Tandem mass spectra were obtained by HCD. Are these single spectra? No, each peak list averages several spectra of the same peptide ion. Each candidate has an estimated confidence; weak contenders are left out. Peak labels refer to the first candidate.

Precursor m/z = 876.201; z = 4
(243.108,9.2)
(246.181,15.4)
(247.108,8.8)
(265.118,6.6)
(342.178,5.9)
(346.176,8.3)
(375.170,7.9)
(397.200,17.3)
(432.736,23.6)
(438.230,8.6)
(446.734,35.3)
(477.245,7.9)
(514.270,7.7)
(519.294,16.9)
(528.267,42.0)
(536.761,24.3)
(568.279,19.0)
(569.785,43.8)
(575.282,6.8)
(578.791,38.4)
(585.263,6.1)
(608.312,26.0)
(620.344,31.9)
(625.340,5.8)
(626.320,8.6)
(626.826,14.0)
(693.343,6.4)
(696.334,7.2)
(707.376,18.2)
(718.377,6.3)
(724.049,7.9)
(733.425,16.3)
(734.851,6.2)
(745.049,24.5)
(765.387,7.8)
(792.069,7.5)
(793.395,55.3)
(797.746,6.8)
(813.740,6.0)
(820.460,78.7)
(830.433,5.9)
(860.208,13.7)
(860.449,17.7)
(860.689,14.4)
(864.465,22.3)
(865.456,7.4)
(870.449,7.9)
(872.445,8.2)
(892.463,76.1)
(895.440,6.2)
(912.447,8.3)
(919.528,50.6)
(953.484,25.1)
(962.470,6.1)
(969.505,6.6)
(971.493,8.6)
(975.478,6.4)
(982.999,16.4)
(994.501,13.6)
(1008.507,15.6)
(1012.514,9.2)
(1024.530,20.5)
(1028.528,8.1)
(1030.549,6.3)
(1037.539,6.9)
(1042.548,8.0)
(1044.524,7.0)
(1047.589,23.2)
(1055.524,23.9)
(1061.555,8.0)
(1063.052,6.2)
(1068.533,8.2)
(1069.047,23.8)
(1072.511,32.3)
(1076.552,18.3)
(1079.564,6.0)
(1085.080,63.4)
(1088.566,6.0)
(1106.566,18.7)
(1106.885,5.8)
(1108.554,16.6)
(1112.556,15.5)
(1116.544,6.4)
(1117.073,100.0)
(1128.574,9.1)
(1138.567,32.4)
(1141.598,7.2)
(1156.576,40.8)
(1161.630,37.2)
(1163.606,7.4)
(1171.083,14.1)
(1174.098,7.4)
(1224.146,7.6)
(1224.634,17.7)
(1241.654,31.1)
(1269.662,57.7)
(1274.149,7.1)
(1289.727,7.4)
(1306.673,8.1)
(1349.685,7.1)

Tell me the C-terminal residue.
K = lysine.

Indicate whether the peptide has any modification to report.
Yes. Reportable: oxidation on M18 and carbamidomethylation on C27.

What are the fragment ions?
internal NQ: 243.108
y2: 246.181
internal YT-H2O: 247.108
internal YT: 265.118
internal NQV: 342.178
internal LTC[Carbamidomethyl]: 375.170
b7²⁺: 397.200
b8²⁺: 446.734
y4: 519.294
b9²⁺: 528.267
b5: 568.279
b10-H2O²⁺: 569.785
b10²⁺: 578.791
internal PREPQ: 608.312
y5: 620.344
b11-H2O²⁺: 626.320
b11-NH3²⁺: 626.826
internal PPSREE: 696.334
internal PREPQV: 707.376
y6: 733.425
y19³⁺: 745.049
b7: 793.395
y7: 820.460
precursor-CH4SO⁴⁺: 860.208
precursor-CH4SO⁴⁺ M+1: 860.449
precursor-CH4SO⁴⁺ M+2: 860.689
a8: 864.465
a8 M+1: 865.456
b8: 892.463
y8: 919.528
b17²⁺: 982.999
y9-NH3: 1030.549
y9: 1047.589
b9: 1055.524
y18²⁺: 1068.533
y19-CH4SO²⁺: 1085.080
y19-NH3²⁺: 1108.554
y19²⁺: 1117.073
a10: 1128.574
b10-H2O: 1138.567
b10: 1156.576
y10: 1161.630
b20²⁺: 1171.083
y21²⁺: 1224.146
y21²⁺ M+1: 1224.634
a11: 1241.654
b11: 1269.662
y11: 1289.727
b12-NH3: 1349.685

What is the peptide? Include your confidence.
GQPREPQVYTLPPSREEM[Oxidation]TKNQVSLTC[Carbamidomethyl]LVK
P(correct): 0.98
Could also be: none close

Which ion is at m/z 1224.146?
The peak at m/z 1224.146 belongs to y21²⁺, i.e. the last 21 residues (TLPPSREEMTKNQVSLTCLVK), charge 2+.